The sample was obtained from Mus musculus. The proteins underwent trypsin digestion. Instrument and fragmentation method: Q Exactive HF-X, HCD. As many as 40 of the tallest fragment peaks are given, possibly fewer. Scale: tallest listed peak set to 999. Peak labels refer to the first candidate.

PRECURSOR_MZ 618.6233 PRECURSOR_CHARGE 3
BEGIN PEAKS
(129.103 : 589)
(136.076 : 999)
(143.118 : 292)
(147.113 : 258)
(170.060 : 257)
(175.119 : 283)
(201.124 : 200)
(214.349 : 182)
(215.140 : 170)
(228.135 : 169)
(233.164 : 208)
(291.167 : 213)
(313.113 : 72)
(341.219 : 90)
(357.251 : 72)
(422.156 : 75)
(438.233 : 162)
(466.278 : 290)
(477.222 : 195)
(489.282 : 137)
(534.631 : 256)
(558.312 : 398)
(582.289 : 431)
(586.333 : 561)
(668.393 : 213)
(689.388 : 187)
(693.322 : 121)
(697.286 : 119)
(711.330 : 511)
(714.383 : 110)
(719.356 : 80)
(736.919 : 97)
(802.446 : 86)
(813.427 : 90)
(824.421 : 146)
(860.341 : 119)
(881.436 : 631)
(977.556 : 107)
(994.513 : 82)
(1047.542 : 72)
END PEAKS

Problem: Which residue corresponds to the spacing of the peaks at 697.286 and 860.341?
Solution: A gap of 163.055 fits tyrosine (Y), residue mass 163.063.

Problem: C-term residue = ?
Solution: Lysine, written K.

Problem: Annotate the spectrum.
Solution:
147.113	y1 +K
291.167	y3 +GS
438.233	y4 +F
582.289	y6 +GS
711.330	y7 +E
824.421	y8 +L
881.436	y9 +G
994.513	y10 +I
697.286	b5
860.341	b6 +Y
129.103	y1-H2O
693.322	y7-H2O
422.156	internal YEE
136.076	immonium Y

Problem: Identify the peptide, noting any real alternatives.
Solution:
* QYEEFYIGLEGSFGSK [secure]

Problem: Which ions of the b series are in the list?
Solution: b5 and b6.

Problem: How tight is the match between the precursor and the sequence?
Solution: The calculated m/z equals 618.6246; accordingly, the error equals -2.1 ppm.

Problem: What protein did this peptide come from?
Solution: DNA replication licensing factor MCM3 (Mcm3, P25206), residues 94 to 109.

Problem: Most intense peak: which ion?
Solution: The peak at m/z 136.076 belongs to immonium Y, i.e. the immonium ion of tyrosine.